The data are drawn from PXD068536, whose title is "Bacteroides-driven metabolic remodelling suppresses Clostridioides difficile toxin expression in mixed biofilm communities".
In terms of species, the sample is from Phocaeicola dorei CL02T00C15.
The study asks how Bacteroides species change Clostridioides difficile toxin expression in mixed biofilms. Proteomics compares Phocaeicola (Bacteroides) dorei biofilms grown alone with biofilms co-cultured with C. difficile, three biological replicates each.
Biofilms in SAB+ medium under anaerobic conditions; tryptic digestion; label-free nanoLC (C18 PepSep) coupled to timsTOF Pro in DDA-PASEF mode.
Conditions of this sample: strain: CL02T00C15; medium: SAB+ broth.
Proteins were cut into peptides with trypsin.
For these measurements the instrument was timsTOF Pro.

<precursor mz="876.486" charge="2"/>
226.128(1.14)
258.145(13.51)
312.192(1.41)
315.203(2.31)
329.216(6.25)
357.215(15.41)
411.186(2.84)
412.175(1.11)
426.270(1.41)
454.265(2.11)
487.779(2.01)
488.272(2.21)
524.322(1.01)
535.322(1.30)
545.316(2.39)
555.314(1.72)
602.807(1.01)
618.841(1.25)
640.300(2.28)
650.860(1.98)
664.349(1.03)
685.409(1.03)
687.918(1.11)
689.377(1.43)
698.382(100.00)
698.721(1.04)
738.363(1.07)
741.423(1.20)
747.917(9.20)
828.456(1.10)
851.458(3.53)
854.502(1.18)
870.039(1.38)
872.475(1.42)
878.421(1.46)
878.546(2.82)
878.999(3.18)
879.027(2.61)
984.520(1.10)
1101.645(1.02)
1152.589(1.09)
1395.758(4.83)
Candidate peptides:
1) TGVVPPTDIDVIMVAPK (confidence 0.90)
Calculated monoisotopic mass: 1750.9539 Da
Share of listed intensity explained: 75%
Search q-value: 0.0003
Protein: Ketol-acid reductoisomerase (ilvC, A0A076ILH9)
Protein's organism: Phocaeicola dorei
Neutral mass: 1750.957 Da
Order taken from the database: T1-V3, P6-I12, M13-V14, A15-K17
Matched peaks: 258.145 b3+, 315.203 y3+, 357.215 b4+, 411.186 int(PPTD), 426.270 a5+, 454.265 b5+, 545.316 y5+, 689.377 y13-H2O++, 698.382 y13++, 747.917 y14++, 1395.758 y13+